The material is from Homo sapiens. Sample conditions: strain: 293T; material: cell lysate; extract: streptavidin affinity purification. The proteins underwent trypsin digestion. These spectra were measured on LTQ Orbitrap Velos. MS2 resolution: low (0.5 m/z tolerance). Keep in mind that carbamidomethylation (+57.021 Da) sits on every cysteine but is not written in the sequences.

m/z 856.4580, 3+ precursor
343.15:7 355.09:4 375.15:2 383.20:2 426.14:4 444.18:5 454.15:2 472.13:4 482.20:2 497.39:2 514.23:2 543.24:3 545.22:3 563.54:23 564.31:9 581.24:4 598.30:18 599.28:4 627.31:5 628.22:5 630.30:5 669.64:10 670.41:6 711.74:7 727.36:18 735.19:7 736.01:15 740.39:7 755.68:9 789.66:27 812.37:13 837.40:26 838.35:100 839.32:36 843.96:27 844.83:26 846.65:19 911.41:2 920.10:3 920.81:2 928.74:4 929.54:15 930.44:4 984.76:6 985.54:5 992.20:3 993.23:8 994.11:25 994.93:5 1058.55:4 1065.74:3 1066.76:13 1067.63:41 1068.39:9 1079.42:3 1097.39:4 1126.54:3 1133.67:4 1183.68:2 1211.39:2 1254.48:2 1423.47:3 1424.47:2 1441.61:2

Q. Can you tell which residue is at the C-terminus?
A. R, that is, arginine.

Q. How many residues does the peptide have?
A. Its length is 21 residues.

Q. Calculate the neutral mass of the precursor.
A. Computed: 2566.352 Da. Method: (m/z − 1.00728) × 3.

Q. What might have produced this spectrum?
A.
- EATK[+4.0251]FEEEEK[+4.0251]PDK[+4.0251]AWEAR[+6.0201]PPR[+6.0201] (confidence 0.99)

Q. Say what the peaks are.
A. 1067.63 y17(2+) | 994.11 y16(2+) | 727.36 y12-18(2+) or y12-17(2+) | 929.54 y15(2+) | 736.01 y12(2+) | 669.64 y11(2+) | 581.24 b5 | 1133.67 y18(2+) | 1126.54 y9 | 1079.42 b9-18 | 1441.61 b12 | 375.15 y3